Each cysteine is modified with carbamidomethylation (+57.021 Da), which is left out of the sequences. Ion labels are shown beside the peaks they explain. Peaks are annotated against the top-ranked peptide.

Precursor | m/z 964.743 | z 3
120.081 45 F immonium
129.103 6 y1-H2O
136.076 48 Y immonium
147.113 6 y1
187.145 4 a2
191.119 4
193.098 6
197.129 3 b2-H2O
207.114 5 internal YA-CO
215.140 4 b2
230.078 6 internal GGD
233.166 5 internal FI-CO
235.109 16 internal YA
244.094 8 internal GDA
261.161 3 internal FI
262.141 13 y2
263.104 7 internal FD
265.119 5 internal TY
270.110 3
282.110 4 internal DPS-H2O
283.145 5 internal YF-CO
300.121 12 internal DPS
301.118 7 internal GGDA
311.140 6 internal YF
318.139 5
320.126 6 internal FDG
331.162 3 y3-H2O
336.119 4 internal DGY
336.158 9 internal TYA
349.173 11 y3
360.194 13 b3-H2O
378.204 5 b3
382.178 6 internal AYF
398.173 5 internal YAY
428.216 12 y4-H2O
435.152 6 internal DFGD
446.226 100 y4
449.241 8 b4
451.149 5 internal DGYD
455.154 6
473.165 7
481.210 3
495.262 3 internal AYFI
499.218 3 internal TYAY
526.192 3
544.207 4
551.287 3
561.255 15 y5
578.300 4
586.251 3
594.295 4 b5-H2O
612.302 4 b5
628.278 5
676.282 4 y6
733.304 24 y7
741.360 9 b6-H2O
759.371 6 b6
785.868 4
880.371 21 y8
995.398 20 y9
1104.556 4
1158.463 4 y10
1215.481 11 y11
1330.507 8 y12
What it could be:
1. LTYAYFIGGDAGDAFDGYDFGDDPSDK: very strong
Chemical formula: C131H174N28O47; Explained intensity: 90%; Species: Zalophus californianus

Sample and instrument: Sampled organism(s): Zalophus californianus. Conditions of this sample: material: plasma, undepleted. The peptides result from digestion with trypsin. Instrument for these spectra: Orbitrap Fusion Lumos.